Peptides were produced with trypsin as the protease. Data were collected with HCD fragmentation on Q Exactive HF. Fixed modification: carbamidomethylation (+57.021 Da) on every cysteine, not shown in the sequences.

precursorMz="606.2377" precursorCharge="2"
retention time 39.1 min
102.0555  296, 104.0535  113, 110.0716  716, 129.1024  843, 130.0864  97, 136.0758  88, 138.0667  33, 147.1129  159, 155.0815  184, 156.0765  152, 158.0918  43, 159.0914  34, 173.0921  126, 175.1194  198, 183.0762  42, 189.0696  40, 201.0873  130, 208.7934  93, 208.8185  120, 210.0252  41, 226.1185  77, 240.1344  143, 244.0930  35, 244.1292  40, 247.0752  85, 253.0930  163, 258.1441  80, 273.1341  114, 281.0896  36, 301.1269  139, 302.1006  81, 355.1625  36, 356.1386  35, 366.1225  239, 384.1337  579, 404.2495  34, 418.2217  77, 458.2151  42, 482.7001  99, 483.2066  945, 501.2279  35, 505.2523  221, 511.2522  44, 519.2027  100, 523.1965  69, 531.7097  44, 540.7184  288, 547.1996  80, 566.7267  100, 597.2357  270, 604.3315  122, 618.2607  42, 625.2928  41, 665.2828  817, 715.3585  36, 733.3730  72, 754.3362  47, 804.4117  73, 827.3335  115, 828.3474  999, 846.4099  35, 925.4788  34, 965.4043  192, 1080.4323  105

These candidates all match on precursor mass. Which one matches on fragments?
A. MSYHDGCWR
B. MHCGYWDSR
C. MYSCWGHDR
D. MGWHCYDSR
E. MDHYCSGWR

Candidate E. The matched b and y ions number 4 for A, 3 for B, 3 for C, 4 for D and 12 for E.

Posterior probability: 99%
Assigned peaks:
| m/z | ion |
|---|---|
| 104.05 | imm(M) |
| 110.07 | imm(H) |
| 136.08 | imm(Y) |
| 158.09 | y1-NH3 |
| 159.09 | imm(W) |
| 175.12 | y1 |
| 247.08 | b2 |
| 253.09 | int(DH) |
| 356.14 | a3 |
| 366.12 | b3-H2O |
| 384.13 | b3 |
| 418.22 | y3 |
| 483.21 | y7^2+ |
| 505.25 | y4 |
| 519.20 | a4 |
| 531.71 | y8-H2O^2+ |
| 540.72 | y8^2+ |
| 547.20 | b4 |
| 597.24 | parent-H2O^2+ |
| 665.28 | y5 |
| 828.35 | y6 |
| 965.40 | y7 |
| 1080.43 | y8 |